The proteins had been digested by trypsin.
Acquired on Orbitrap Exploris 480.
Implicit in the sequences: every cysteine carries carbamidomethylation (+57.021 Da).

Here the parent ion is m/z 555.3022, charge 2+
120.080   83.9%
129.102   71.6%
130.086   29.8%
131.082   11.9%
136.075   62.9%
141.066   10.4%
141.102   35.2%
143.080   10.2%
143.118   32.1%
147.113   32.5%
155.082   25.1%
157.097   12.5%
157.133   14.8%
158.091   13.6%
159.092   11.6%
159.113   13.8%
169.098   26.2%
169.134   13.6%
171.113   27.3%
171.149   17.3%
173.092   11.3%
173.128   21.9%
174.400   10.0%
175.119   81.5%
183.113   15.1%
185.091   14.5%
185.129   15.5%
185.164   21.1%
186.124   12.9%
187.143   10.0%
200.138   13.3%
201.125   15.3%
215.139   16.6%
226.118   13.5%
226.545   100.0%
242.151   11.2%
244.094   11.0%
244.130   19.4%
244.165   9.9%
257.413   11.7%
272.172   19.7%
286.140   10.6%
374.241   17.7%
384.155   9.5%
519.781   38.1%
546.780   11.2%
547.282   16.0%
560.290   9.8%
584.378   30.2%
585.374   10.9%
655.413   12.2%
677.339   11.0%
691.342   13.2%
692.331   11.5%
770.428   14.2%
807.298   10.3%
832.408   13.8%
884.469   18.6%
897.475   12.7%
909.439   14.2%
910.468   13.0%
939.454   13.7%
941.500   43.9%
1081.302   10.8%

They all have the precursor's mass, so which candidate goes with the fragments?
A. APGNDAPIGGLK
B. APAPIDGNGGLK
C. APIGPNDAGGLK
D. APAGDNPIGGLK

Which one? A, APGNDAPIGGLK.

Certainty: 0.99
Matched peaks:
- y1-H2O, 129.102
- y1-NH3, 130.086
- a2, 141.102
- y1, 147.113
- b2, 169.098
- b3, 226.118
- y4, 374.241
- y11++, 519.781
- precursor-NH3++, 546.780
- y6, 584.378
- y7, 655.413
- y8, 770.428
- b10-H2O, 832.408
- y9, 884.469
- y10, 941.500